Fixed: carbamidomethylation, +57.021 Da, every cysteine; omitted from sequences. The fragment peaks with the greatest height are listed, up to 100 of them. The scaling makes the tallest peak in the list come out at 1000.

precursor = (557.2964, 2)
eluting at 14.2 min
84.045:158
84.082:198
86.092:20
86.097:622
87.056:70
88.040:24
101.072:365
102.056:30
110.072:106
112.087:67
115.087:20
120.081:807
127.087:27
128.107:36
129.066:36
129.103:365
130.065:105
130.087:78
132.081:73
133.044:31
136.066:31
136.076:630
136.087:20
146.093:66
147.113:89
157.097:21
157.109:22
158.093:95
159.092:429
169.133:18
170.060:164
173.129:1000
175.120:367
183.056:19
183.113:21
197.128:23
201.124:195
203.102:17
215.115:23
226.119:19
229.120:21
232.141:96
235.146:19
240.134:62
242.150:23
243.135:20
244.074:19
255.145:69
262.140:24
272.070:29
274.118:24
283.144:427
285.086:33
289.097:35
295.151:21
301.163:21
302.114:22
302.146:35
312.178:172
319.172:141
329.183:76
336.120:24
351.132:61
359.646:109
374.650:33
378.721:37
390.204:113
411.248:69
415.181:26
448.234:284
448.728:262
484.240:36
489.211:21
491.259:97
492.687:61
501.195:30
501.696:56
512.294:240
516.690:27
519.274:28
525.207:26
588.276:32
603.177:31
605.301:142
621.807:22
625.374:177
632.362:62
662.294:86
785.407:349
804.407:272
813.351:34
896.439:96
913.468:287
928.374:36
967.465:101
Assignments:
y1	175.120
y2	312.178
y3	411.248
y4	512.294
y5	625.374
y6	785.407
y7	913.468
b2	201.124
b3	329.183
b4	489.211
y1-H2O	157.109
y1-NH3	158.093
y2-NH3	295.151
y7-NH3	896.439
y7-H2O++	448.234
y7-NH3++	448.728
b2-H2O	183.113
a2	173.129
imm(Q-NH3)	84.045
imm(L/I)	86.097
imm(Q)	101.072
imm(H)	110.072
imm(R-NH3)	112.087
imm(C(cam))	133.044
Candidate: SIQCLTVHR 0.99
Calculated mass: 1112.5761 Da
Precursor error: +2.0 ppm
Share of listed intensity explained: 45%
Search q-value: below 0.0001
Precursor neutral mass: 1112.578 Da
Residues whose order the peaks leave open: S1-I2

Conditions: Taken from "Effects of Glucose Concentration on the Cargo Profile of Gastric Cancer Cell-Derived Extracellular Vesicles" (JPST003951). Origin (species): Mus musculus. Experimental condition: strain: GAN-KP gastric cancer cells; material: extracellular vesicles from conditioned medium. Protease: trypsin. The instrument was Q Exactive.